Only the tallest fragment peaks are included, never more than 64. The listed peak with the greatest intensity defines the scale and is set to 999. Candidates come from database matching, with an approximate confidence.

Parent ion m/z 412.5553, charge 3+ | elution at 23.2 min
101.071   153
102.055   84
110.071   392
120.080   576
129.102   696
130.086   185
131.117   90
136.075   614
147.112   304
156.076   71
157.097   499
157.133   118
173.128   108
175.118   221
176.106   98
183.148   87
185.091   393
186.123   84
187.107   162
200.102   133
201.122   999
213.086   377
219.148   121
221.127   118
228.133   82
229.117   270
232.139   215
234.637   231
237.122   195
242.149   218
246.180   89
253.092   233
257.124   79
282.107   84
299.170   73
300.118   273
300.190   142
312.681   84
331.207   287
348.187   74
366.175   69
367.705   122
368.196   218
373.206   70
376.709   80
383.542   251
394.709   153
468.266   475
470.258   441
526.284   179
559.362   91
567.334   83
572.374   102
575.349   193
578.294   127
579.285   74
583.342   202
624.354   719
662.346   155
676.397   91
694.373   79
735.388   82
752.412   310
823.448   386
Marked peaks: 101.071 = immonium Q; 110.071 = immonium H; 157.097 = a2; 175.118 = y1; 185.091 = b2; 232.139 = y2; 234.637 = y4^2+; 257.124 = int AQG; 282.107 = b3-H2O; 300.118 = b3; 312.681 = y6^2+; 331.207 = y3; 368.196 = y7-NH3^2+; 376.709 = y7^2+; 383.542 = y11^3+; 468.266 = y4; 526.284 = y10^2+; 567.334 = y5; 624.354 = y6; 735.388 = y7-NH3; 752.412 = y7; 823.448 = y8
Candidates: {"SPDIAQGVHVGR": "confident"}
Mods: none; Formula: C52H86N18O17; Monoisotopic mass: 1234.6418 Da; Error: +1.8 ppm; Intensity explained: 40%; Bond coverage: 11 of 11; Specificity: one end was not made by the enzyme; Order taken from the database: none

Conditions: Sample species: Actinia fragacea. The sample: extract: SDT buffer protein extract, trypsin digest. The peptides come from proteins digested with trypsin. Data were collected on Q Exactive HF.